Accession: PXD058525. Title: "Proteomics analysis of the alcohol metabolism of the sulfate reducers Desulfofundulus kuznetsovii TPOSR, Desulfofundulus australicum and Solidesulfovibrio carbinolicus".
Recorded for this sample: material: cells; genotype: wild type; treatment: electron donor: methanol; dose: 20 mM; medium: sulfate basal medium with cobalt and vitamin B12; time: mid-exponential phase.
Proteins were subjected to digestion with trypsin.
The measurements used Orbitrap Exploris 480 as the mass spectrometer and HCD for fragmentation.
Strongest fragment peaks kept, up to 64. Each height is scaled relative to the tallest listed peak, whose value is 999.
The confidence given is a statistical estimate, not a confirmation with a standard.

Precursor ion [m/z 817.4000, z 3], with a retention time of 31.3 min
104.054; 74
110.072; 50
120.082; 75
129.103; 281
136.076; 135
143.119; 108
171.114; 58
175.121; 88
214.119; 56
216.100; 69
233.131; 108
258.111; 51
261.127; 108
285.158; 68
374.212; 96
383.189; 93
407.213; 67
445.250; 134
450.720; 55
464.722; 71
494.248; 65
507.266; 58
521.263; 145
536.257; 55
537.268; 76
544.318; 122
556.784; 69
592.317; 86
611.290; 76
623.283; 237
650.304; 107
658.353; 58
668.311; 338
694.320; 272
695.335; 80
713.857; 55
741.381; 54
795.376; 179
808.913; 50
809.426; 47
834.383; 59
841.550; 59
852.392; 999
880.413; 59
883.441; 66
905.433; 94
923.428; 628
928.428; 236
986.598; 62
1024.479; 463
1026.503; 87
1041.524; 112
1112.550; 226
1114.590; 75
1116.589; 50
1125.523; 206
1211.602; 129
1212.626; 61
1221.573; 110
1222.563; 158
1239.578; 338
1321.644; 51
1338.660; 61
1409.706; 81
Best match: SSKSFMPYLAVNTTAGTASEMTR
Assignment confidence: 99%
Calculated mass: 2449.1617 Da | Precursor mass error: +6.7 ppm | Intensity explained: 84% | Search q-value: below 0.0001 | Protein: L-threonine dehydrogenase (C3Y92_00550, A0A4P6HFU0) | Protein positions: 130-152
Assigned peaks:
ion	m/z
imm. M	104.054
imm. F	120.082
imm. Y	136.076
int(AV-CO)	143.119
int(AV)	171.114
y1	175.121
int(VN)	214.119
int(NT)	216.100
int(PY-CO)	233.131
int(PY)	261.127
b3-H2O	285.158
int(PYL)	374.212
b7++	383.189
y3	407.213
int(PYLA)	445.250
b8++	464.722
int(KSFM)	494.248
b9++	521.263
y4	536.257
b5	537.268
int(PYLAV)	544.318
b10++	556.784
y12-H2O++	611.290
y5	623.283
b6-H2O	650.304
b6	668.311
y6	694.320
b13++	713.857
y7	795.376
y8-H2O	834.383
y8	852.392
y17-NH3++	883.441
b18-H2O++	905.433
y9	923.428
b8	928.428
y10	1024.479
b9	1041.524
b10	1112.550
y11	1125.523
b11	1211.602
y12-H2O	1221.573
y12-NH3	1222.563
y12	1239.578
y13	1338.660
b13-NH3	1409.706